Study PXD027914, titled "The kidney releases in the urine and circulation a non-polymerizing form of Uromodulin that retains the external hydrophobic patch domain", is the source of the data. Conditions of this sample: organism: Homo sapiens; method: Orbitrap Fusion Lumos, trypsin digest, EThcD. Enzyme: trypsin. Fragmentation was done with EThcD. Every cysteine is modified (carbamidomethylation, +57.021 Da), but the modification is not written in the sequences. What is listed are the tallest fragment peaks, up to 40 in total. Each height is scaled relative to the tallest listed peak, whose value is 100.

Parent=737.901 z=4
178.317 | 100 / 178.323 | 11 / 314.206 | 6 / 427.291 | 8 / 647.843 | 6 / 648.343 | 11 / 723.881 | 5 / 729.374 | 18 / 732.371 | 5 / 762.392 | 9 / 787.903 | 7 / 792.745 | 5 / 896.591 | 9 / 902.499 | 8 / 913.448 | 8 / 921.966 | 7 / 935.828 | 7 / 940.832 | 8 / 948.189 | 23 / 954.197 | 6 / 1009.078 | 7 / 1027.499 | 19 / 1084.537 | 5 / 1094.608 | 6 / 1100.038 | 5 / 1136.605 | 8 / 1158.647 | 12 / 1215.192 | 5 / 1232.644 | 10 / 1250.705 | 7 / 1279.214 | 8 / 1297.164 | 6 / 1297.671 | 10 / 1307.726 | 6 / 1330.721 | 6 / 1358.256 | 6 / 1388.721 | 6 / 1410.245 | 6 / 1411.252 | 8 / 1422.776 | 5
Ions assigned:
896.591	z8
902.499	z16 2+
1094.608	z20 2+
1158.647	z21 2+ +K
1215.192	z22 2+ +L
1250.705	z23 2+ +A
1279.214	z24 2+ +G
1307.726	z25 2+ +G
1358.256	z26 2+ +T
792.745	b23 3+
762.392	c8
1388.721	c14
913.448	c18 2+
1027.499	c20 2+ +VE
1232.644	c24 2+
1297.164	c25 2+ +E
1410.245	c27 2+ +LI
1297.671	c25 2+ iso1
Best match: CGTGGALKDGVIEIQGDHVELLLAELIK
Est. probability: 0.99
Mods: only the fixed ones | Explained intensity: 35% | Neutral mass: 2947.575 Da | Order taken from the database: C1-G2, D9-I12, E13-I14, Q15-H18, V19-E20